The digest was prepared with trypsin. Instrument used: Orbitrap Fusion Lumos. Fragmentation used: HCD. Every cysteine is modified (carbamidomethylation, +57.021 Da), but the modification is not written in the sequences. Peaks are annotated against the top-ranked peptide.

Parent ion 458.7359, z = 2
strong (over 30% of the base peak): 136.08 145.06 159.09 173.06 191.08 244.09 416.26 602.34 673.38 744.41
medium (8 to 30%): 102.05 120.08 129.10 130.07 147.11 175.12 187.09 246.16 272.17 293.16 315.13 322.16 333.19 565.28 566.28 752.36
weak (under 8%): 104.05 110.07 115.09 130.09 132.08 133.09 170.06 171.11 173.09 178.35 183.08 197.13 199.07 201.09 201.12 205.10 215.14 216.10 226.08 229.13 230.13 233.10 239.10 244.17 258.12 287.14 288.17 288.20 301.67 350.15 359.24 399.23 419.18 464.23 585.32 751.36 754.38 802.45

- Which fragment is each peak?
  175.12 (y1 +R); 246.16 (y2 +A); 359.24 (y3 +L); 416.26 (y4 +G); 602.34 (y5 +W); 301.67 (y5²⁺); 673.38 (y6 +A); 744.41 (y7 +A); 173.06 (b1 +(carb)-E); 244.09 (b2 +A); 315.13 (b3 +A); 229.13 (y2-NH3); 399.23 (y4-NH3); 585.32 (y5-NH3); 293.16 (y5-NH3²⁺); 226.08 (b2-H2O); 145.06 (a1); 216.10 (a2); 287.14 (a3); 171.11 (GL internal); 230.13 (AW-CO internal); 258.12 (AW internal); 102.05 (E immonium); 159.09 (W immonium)

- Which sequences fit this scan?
  #1 (carb)-EAAWGLAR, probable

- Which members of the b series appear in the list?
  b1, b2 and b3.